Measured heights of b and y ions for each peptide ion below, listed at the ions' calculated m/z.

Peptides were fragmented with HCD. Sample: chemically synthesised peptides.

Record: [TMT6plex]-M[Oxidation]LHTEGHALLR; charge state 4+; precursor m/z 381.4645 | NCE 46
(175.119, 100) y1
(288.203, 44) y2
(305.195, 7) y5++
(314.178, 4) b3++
(377.206, 30) b1
(401.287, 41) y3
(472.324, 56) y4
(490.290, 11) b2
(666.405, 11) y6

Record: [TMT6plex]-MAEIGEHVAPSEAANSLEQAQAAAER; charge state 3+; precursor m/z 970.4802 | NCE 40
(175.119, 15) y1
(304.162, 2) y2
(361.211, 11) b1
(375.199, 3) y3
(432.248, 11) b2
(446.236, 5) y4
(499.252, 52) b7++
(517.273, 6) y5
(548.787, 7) b8++
(561.290, 47) b3
(584.305, 6) b9++
(645.331, 5) y6
(674.374, 21) b4
(716.369, 7) y7
(731.396, 35) b5
(740.869, 1) b12++
(776.387, 1) b13++
(844.427, 10) y8
(860.439, 100) b6
(973.470, 7) y9
(997.497, 15) b7
(1086.554, 4) y10
(1096.566, 4) b8
(1167.603, 3) b9
(1173.586, 6) y11
(1287.629, 5) y12
(1358.666, 4) y13
(1429.703, 4) y14
(1645.778, 1) y16
(1742.830, 4) y17
(1813.868, 1) y18

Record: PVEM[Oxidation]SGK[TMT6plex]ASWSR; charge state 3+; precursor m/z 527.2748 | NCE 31
(175.119, 7) y1
(197.128, 28) b2
(262.151, 2) y2
(326.171, 10) b3
(448.230, 3) y3
(473.206, 3) b4
(482.282, 2) y6++
(487.763, 4) b7++
(510.793, 14) y7++
(523.281, 3) b8++
(535.262, 4) y4
(554.309, 29) y8++
(566.797, 1) b9++
(606.299, 6) y5
(627.827, 24) y9++
(692.348, 100) y10++
(741.882, 37) y11++

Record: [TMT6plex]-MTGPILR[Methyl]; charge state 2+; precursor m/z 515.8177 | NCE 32
(189.135, 100) y1
(285.192, 6) y5++
(302.219, 5) y2
(361.211, 30) b1
(415.303, 2) y3
(462.258, 14) b2
(512.355, 8) y4
(519.280, 38) b3
(569.377, 19) y5
(616.333, 4) b4
(670.425, 41) y6
(729.417, 86) b5
(842.501, 58) b6

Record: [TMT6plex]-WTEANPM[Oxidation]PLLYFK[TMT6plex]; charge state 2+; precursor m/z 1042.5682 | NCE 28
(376.276, 39) y1
(416.250, 33) b1
(517.297, 17) b2
(523.344, 39) y2
(646.340, 39) b3
(686.407, 39) y3
(717.377, 44) b4
(799.492, 11) y4
(831.420, 100) b5
(1009.628, 44) y6
(1075.508, 17) b7
(1253.717, 33) y8
(1367.760, 6) y9
(1398.729, 6) b10

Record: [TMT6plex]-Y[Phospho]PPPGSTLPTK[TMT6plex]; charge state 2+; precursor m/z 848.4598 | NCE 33
(376.276, 10) y1
(473.200, 100) b1
(477.323, 1) y2
(515.311, 4) y8++
(563.837, 31) y9++
(570.253, 10) b2
(574.376, 41) y3
(612.363, 70) y10++
(667.305, 2) b3
(687.460, 7) y4
(788.508, 3) y5
(821.380, 2) b5
(875.540, 3) y6
(932.561, 3) y7
(1029.614, 15) y8
(1122.543, 4) b8
(1126.667, 13) y9
(1223.720, 52) y10

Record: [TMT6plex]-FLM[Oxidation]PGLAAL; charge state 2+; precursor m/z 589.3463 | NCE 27
(132.102, 17) y1
(203.139, 42) y2
(274.176, 14) y3
(490.323, 8) b2
(541.334, 19) y6
(637.358, 100) b3
(791.432, 83) b5
(904.516, 39) b6
(975.553, 28) b7
(1046.591, 8) b8

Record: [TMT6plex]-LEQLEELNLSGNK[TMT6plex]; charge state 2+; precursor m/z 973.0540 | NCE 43
(343.254, 83) b1
(376.276, 48) y1
(472.297, 100) b2
(490.319, 18) y2
(547.340, 34) y3
(600.355, 83) b3
(634.372, 34) y4
(713.440, 29) b4
(747.456, 14) y5
(842.482, 40) b5
(861.499, 12) y6
(971.525, 38) b6
(974.583, 7) y7
(1084.609, 11) b7
(1103.626, 4) y8
(1198.652, 12) b8
(1232.668, 3) y9
(1311.736, 2) b9
(1345.752, 2) y10

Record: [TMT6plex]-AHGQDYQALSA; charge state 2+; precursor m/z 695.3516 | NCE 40
(177.087, 8) y2
(301.207, 6) b1
(369.690, 100) b5++
(438.266, 13) b2
(451.222, 19) b6++
(495.288, 8) b3
(515.251, 25) b7++
(550.770, 4) b8++
(623.346, 8) b4
(738.373, 25) b5
(901.437, 12) b6
(1029.495, 3) b7
(1100.532, 1) b8

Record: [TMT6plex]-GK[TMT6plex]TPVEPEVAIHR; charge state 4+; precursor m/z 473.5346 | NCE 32
(175.119, 17) y1
(213.135, 2) y3++
(248.653, 6) y4++
(287.192, 6) b1
(298.187, 6) y5++
(312.178, 7) y2
(373.252, 33) b3++
(411.235, 20) y7++
(425.262, 15) y3
(471.313, 56) b5++
(496.299, 39) y4
(535.834, 100) b6++
(584.361, 2) b7++
(595.367, 20) y5
(648.882, 39) b8++
(698.416, 4) b9++
(724.410, 7) y6
(733.935, 2) b10++
(821.463, 11) y7

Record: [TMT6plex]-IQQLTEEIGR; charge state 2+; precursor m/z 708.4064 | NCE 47
(175.119, 100) y1
(232.140, 33) y2
(343.254, 87) b1
(345.224, 69) y3
(471.313, 80) b2
(474.267, 31) y4
(599.371, 69) b3
(603.310, 8) y5
(704.357, 10) y6
(712.456, 19) b4
(813.503, 12) b5
(817.441, 7) y7
(942.546, 9) b6
(945.500, 3) y8
(1071.588, 4) b7
(1073.559, 5) y9